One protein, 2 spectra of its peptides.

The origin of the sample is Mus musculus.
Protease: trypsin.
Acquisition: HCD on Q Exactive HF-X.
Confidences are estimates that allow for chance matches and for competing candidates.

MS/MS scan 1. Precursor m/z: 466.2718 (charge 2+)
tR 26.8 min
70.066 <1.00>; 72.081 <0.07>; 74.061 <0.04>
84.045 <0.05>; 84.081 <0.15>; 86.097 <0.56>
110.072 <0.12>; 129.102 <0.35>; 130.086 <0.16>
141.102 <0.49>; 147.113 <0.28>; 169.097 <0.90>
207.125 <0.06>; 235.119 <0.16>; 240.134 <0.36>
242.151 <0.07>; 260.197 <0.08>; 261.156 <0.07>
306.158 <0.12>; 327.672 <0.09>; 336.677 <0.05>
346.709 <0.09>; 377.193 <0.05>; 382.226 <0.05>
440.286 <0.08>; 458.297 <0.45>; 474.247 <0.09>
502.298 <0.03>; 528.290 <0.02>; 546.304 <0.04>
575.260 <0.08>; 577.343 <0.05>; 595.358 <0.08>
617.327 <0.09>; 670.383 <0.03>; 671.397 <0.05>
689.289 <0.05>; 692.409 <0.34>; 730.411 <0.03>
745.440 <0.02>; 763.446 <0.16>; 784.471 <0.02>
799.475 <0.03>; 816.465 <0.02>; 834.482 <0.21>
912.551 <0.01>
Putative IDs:
1. PAAPHPTLK, probability 99%
Fragment ions: 147.113 is y1 | 260.197 is y2 | 458.297 is y4 | 595.358 is y5 | 692.409 is y6 | 346.709 is y6^2 | 763.446 is y7 | 382.226 is y7^2 | 834.482 is y8 | 169.097 is b2 | 240.134 is b3 | 474.247 is b5 | 336.677 is b7^2 | 129.102 is y1-18 | 130.086 is y1-17 | 440.286 is y4-18 | 577.343 is y5-18 | 745.440 is y7-18 | 816.465 is y8-18 | 327.672 is b7-18^2 | 141.102 is a2 | 207.125 is PH-28 internal | 235.119 is PH internal | 306.158 is APH internal | 377.193 is AAPH internal | 546.304 is PHPTL internal | 70.066 is immonium P | 74.061 is immonium T | 84.081 is immonium K-17 | 86.097 is immonium L/I | 110.072 is immonium H

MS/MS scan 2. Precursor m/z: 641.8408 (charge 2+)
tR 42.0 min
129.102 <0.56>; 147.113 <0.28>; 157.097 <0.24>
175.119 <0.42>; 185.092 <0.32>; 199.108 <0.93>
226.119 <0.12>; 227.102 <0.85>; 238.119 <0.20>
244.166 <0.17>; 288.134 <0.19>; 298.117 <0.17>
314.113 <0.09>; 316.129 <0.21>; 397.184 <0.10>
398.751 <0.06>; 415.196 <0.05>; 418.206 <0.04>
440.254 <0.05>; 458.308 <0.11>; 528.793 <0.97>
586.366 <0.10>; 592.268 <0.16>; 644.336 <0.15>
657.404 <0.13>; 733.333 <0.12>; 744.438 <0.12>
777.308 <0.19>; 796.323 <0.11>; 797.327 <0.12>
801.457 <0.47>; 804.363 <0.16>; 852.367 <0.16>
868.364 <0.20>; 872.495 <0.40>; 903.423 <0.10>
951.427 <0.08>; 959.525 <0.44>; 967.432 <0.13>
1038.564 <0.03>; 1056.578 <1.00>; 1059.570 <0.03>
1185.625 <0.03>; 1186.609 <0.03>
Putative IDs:
1. PEPSAGSAQGLLR, probability 99%
Fragment ions: 175.119 is y1 | 458.308 is y4 | 586.366 is y5 | 657.404 is y6 | 744.438 is y7 | 801.457 is y8 | 872.495 is y9 | 959.525 is y10 | 1056.578 is y11 | 528.793 is y11^2 | 1185.625 is y12 | 227.102 is b2 | 1038.564 is y11-18 | 199.108 is a2 | 157.097 is PS-28 internal | 185.092 is PS internal

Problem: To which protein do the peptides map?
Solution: Transcriptional repressor p66 alpha (Gatad2a, Q8CHY6).

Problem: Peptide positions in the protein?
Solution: PEPSAGSAQGLLR (48-60), PAAPHPTLK (488-496).

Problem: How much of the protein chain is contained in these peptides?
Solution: Sequence coverage: 22/629 residues, 3%.